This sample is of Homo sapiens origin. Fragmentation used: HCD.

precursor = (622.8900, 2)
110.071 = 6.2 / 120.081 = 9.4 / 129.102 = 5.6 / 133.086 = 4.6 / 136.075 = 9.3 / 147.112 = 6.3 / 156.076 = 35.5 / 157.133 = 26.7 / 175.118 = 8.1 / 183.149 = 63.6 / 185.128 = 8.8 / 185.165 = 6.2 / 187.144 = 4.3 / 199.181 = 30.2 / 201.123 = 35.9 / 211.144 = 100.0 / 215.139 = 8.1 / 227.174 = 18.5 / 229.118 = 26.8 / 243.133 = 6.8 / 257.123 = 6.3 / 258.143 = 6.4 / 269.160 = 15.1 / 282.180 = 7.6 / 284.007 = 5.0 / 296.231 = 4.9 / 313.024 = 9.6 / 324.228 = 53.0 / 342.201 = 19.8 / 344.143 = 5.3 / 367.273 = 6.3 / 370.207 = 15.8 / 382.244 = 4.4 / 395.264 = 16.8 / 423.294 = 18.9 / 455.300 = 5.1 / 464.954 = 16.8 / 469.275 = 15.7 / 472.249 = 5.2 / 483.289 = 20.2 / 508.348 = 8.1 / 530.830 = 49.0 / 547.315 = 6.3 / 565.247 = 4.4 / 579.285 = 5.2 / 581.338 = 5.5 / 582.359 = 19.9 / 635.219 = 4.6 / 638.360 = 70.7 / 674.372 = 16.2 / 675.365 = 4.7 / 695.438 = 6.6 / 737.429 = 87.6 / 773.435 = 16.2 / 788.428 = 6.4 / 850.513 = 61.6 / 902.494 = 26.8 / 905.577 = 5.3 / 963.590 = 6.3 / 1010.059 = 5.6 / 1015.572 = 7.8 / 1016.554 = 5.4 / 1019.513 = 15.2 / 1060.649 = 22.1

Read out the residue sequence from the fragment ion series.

The neutral mass of the precursor (m/z 622.8900, 2+) is 1243.765 Da.

y ions in order from the C-terminus, measured from water plus a proton (19.018):
y1 156.076: +137.058 = H
y2 269.160: +113.084 = L/I
y3 382.244: +113.084 = L/I
y5 581.338: +199.094 = a gap that could be A + Q
y6 638.360: +57.022 = G
y7 737.429: +99.069 = V
y8 850.513: +113.084 = L/I
y9 963.590: +113.077 = L/I
y10 1060.649: +97.059 = P
Between the last y ion and the whole peptide (MH+): 184.12 = a gap that could be A + L/I

From a start of one proton (1.007), the b ions read from the N-terminal end:
b2 185.128: +184.121 = a gap that could be A + L/I
b3 282.180: +97.052 = P
b4 395.264: +113.084 = L/I
b5 508.348: +113.084 = L/I

Combined: <184.121>PLLVG<199.094>LLH. These steps give only the mass of each gap. Leu and Ile weigh the same, so both are written L.

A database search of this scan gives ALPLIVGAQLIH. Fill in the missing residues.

184.121 Da is AL, whose residues add up to 184.121.
199.094 Da is AQ, whose residues add up to 199.096.
Its calculated mass is 1243.765 Da, and the precursor gives 1243.765.

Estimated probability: 0.99
Ion assignments: 156.08 (y1 +H), 269.16 (y2 +I), 382.24 (y3 +L), 581.34 (y5 +AQ), 638.36 (y6 +G), 737.43 (y7 +V), 850.51 (y8 +I), 963.59 (y9 +L), 1060.65 (y10 +P), 530.83 (y10++), 185.13 (b2 +AL), 282.18 (b3 +P), 395.26 (b4 +L), 508.35 (b5 +I), 157.13 (a2), 257.12 (int GAQ), 324.23 (int LPL), 370.21 (int GAQL), 423.29 (int PLIV), 110.07 (imm(H))